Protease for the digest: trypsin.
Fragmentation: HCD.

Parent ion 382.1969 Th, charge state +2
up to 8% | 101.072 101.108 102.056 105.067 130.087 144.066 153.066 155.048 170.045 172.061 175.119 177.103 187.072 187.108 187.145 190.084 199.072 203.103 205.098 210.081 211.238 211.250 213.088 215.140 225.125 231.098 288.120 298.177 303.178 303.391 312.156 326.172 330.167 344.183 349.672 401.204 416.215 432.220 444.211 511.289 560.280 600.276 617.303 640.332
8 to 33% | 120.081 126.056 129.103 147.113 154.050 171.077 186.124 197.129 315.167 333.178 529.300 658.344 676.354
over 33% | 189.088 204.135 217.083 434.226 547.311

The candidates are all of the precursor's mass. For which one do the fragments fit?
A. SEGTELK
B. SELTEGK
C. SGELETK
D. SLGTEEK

B, peptide SELTEGK.

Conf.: very high
Fragment matches: 101.108 imm K | 102.056 imm E | 129.103 y1-H2O | 130.087 y1-NH3 | 147.113 y1 | 186.124 y2-H2O | 187.072 int(EG) | 187.108 y2-NH3 | 187.145 int(LT-CO) | 189.088 a2 | 197.129 int(LT-H2O) | 199.072 b2-H2O | 203.103 int(TE-CO) | 204.135 y2 | 213.088 int(TE-H2O) | 215.140 int(LT) | 217.083 b2 | 231.098 int(TE) | 288.120 int(TEG) | 312.156 b3-H2O | 315.167 y3-H2O | 326.172 int(ELT-H2O) | 330.167 b3 | 333.178 y3 | 344.183 int(ELT) | 401.204 int(LTEG) | 416.215 y4-H2O | 434.226 y4 | 529.300 y5-H2O | 547.311 y5 | 658.344 y6-H2O | 676.354 y6